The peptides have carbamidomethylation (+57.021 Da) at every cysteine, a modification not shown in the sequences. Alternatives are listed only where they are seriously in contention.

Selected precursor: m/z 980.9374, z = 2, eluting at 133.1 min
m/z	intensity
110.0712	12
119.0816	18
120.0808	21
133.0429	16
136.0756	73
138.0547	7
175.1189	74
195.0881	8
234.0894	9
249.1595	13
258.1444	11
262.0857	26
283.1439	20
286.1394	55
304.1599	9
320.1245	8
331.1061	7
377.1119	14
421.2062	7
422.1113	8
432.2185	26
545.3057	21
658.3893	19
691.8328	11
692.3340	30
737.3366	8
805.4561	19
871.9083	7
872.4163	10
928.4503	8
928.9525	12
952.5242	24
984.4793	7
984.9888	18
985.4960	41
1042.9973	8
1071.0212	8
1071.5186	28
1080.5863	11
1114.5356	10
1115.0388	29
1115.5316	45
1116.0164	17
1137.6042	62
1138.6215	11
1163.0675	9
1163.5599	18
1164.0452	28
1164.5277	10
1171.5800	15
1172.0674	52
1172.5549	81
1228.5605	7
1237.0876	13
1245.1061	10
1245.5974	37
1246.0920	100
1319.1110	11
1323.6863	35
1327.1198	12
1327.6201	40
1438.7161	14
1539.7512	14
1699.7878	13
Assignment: TCCTDWGQFFLIQER [secure, 99%]
PTMs: only the fixed ones | Calculated monoisotopic mass: 1959.8608 Da | Bonds covered: 13 of 14 | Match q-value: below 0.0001 | Observed mass: 1959.860 Da
Identified fragments: 120.0808 imm. F, 133.0429 imm. C(cam), 175.1189 y1, 234.0894 a2, 262.0857 b2, 304.1599 y2, 377.1119 internal-CTD, 422.1113 b3, 432.2185 y3, 545.3057 y4, 658.3893 y5, 805.4561 y6, 952.5242 y7, 1080.5863 y8, 1137.6042 y9, 1323.6863 y10, 1438.7161 y11, 1539.7512 y12, 1699.7878 y13

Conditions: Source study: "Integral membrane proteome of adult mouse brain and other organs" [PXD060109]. Taxonomy: Mus musculus. Experimental condition: genotype: wild type; material: kidney; extract: integral membrane fraction (carbonate-extracted); time: adult. The proteins were cleaved with trypsin.